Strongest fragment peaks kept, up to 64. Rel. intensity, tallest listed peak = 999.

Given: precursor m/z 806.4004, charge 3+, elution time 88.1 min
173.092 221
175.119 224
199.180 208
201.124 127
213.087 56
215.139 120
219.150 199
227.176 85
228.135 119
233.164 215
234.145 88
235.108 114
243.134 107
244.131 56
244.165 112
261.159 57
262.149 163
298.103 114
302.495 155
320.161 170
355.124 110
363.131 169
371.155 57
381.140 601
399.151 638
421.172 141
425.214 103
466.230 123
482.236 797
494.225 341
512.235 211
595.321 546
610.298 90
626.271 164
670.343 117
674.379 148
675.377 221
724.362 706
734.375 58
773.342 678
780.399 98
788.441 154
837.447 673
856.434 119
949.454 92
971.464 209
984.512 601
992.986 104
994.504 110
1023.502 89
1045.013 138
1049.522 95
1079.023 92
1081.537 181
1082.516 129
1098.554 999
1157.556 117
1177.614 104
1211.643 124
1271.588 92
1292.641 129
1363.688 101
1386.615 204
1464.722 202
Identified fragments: no ion series assigned
Peptide: no confident match
Neutral mass: 2416.179 Da

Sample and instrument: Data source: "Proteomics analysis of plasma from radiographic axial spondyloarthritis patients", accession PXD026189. Sample: Homo sapiens. Sample details: material: depleted plasma; treatment: adalimumab; clinical group: axial spondyloarthritis, non-responder. Peptides were produced with trypsin as the protease. Which instrument? Q Exactive HF.